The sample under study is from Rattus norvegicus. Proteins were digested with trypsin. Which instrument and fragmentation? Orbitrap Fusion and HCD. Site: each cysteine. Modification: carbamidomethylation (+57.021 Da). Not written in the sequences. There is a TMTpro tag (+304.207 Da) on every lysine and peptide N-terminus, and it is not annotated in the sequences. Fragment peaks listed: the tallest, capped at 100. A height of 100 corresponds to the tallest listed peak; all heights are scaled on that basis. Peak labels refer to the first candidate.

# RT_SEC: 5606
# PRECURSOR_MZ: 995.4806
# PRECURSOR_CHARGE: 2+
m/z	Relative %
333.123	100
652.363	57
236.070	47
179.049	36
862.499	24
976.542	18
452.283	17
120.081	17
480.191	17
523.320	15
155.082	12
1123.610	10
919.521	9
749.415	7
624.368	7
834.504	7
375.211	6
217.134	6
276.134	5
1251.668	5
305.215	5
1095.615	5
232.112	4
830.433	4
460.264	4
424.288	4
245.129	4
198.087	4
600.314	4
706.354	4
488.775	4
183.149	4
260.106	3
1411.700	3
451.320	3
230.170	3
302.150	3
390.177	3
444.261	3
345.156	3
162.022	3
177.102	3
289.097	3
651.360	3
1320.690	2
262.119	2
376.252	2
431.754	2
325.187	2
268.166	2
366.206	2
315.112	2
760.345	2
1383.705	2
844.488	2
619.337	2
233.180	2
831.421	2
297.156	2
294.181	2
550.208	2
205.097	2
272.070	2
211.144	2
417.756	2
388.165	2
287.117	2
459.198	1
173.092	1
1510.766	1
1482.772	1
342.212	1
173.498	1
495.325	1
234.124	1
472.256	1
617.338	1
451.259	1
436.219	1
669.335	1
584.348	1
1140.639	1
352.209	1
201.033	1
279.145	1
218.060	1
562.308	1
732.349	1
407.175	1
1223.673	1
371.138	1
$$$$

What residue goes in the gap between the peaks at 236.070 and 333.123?
Here the gap is 97.053, a match for proline (P) with its residue mass of 97.053.

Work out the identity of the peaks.
y1 +C 179.049; y2 +G 236.070; y3 +P 333.123; y4 +F 480.191; b1 +F 452.283; b2 +A 523.320; b3 +E 652.363; b4 +P 749.415; b5 +I 862.499; b6 +G 919.521; b7 +G 976.542; b8 +F 1123.610; b9 +Q 1251.668; b10 +C 1411.700; b11 +V 1510.766; y2-H2O 218.060; y3-H2O 315.112; b5-H2O 844.488; a1 424.288; a2 495.325; a3 624.368; a5 834.504; a8 1095.615; a9 1223.673; a10 1383.705; a11 1482.772; int(PG) 155.082; int(GF-CO) 177.102; int(PI-CO) 183.149; int(GF) 205.097; int(PI) 211.144; int(FP-CO) 217.134; int(CV-CO) 232.112; int(FP) 245.129; int(CV) 260.106; int(GGF) 262.119; int(PIG) 268.166; int(FQ) 276.134; int(QC) 289.097; int(FPG) 302.150; int(PIGG) 325.187; int(QCV) 388.165; int(GGFQ) 390.177; int(CVF) 407.175; int(PIGGF) 472.256; int(PIGGFQ) 600.314; Imm-F 120.081; whole tag 305.215

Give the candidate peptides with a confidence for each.
  FAEPIGGFQCVFPGC [0.99]

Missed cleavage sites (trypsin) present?
Missed cleavages: none.